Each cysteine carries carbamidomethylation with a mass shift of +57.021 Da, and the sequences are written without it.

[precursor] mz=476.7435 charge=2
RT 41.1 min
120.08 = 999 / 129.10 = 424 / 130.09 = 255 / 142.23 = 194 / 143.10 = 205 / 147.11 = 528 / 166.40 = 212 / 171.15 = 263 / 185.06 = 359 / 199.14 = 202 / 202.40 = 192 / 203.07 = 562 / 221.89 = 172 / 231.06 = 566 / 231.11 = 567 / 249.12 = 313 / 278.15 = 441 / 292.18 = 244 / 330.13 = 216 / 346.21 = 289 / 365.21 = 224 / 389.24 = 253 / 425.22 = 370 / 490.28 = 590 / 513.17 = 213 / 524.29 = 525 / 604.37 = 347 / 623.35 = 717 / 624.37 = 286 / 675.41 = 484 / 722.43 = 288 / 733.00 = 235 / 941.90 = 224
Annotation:
120.08 Imm-F
129.10 y1-18
130.09 y1-17
147.11 y1
171.15 int. VV-28
199.14 int. VV
203.07 a2
231.06 b2
278.15 y2
330.13 b3
425.22 y3
524.29 y4
623.35 y5
722.43 y6
Suggested sequence: DDVVVFMK (confidence 99%)
Monoisotopic mass: 951.4736 Da
Error: -1.2 ppm
Explained intensity: 53%
Taxon: Caenorhabditis elegans
Measured neutral mass: 951.472 Da
Order not shown by the fragments: none

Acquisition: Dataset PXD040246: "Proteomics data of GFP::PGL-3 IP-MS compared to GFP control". The biological material was derived from Caenorhabditis elegans. Protease for the digest: trypsin. Instrument used: Orbitrap Exploris 480. Fragmentation used: HCD.